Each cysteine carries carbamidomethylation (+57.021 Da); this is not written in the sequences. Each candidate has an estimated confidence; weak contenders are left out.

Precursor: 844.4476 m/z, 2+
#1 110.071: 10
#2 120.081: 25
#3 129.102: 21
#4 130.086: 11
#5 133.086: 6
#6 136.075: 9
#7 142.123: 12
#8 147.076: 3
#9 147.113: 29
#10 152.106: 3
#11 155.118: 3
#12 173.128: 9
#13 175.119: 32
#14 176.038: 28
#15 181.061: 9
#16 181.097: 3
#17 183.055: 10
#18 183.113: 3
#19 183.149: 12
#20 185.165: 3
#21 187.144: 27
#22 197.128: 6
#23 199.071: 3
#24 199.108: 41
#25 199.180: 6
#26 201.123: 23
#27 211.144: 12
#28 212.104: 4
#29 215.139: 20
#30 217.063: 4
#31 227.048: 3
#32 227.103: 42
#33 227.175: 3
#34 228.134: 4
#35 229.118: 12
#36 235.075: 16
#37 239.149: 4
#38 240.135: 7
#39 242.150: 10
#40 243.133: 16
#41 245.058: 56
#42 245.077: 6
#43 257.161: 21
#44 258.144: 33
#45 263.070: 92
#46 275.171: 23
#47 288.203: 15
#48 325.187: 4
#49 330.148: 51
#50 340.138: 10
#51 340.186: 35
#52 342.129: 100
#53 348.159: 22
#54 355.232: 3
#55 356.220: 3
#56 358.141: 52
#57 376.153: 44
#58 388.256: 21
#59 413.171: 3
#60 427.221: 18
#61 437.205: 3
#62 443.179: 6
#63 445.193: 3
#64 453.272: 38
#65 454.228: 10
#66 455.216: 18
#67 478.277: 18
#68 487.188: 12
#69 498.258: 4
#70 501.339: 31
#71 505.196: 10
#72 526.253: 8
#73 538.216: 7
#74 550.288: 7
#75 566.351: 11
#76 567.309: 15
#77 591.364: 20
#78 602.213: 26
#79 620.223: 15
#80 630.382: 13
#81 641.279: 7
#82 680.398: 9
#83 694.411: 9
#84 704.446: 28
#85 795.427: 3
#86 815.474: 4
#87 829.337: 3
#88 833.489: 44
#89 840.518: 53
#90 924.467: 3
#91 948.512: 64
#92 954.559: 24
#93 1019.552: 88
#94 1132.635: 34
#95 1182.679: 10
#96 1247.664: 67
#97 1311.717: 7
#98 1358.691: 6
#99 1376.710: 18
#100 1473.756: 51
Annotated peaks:
  342.129 internal PED
  1019.552 y8
  1247.664 y10
  948.512 y7
  1473.756 y12
  833.489 y6
  1132.635 y9
  175.119 y1
  704.446 y5
  187.144 a2
  215.139 b2
  591.364 y4
  1376.710 y11
  478.277 y3
  455.216 internal PEDL
  288.203 y2
  526.253 internal PEDLA
  641.279 internal PEDLAD
  197.128 b2-H2O
  443.179 internal TPED
  1358.691 y11-H2O
  815.474 y6-H2O
  356.220 internal ELL
Likeliest peptide: ITPEDLADELLW(kyn)LR
Confidence: 90%
Chemical formula: C76H122N18O25; Calculated monoisotopic mass: 1686.8829 Da; Share of listed intensity explained: 36%

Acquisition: Species in the dataset: Spodoptera frugiperda and Trichoplusia ni. Experimental condition: strain: Sf21; material: cells; extract: tryptic peptides, high pH reversed-phase prefractionated; method: MaxQuant Andromeda peak list, HCD FTMS. The digesting enzyme was trypsin. Fragment m/z values are singly charged equivalents where a charge could be assigned, and as recorded otherwise.